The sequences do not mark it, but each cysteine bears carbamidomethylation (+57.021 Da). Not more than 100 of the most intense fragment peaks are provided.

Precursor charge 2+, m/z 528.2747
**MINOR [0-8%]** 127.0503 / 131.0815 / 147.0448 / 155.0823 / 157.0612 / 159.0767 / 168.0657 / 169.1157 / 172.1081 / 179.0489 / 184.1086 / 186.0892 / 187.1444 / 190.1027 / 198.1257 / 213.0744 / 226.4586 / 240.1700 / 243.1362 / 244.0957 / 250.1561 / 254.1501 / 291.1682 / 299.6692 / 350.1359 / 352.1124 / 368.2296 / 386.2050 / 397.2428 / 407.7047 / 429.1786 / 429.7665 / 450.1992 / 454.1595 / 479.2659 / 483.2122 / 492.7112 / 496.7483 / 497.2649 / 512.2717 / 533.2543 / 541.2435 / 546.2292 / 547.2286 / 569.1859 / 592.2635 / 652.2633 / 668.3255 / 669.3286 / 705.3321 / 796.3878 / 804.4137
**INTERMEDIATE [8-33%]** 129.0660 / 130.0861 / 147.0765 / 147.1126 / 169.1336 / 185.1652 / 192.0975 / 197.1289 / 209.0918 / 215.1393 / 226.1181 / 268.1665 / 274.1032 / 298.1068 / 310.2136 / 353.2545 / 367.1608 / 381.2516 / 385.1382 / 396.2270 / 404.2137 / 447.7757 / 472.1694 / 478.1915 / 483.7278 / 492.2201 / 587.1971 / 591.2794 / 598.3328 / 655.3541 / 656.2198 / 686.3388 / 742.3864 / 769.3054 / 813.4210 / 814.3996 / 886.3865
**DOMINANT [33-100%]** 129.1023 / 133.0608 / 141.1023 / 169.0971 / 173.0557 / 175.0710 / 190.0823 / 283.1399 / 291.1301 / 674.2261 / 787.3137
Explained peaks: y(6)+ 598.3328, y(6)++ 299.6692, y(7)+ 655.3541, y(8)+ 742.3864, y(9)+ 813.4210, b(2)+ 243.1362, a(2)+ 215.1393
ID: ELASGPASAPR
Certainty: 0.90
PTMs: none
Monoisotopic mass: 1054.5407 Da
Mass error: -5.6 ppm
Share of listed intensity explained: 5%
Backbone bonds with an ion: 4 of 10
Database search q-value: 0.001
Measured neutral mass: 1054.535 Da
Order not fixed by the main ion series: E1-L2, P6-R11

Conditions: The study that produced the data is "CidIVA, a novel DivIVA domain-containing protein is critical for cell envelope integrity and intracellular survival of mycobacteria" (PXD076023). Sample details: organism: Mycobacterium smegmatis; material: cell lysate immunoprecipitate; treatment: anti-FLAG pull-down; time: 12 h growth. Protease: trypsin. Tandem mass spectra were obtained on orbitrap by means of HCD fragmentation.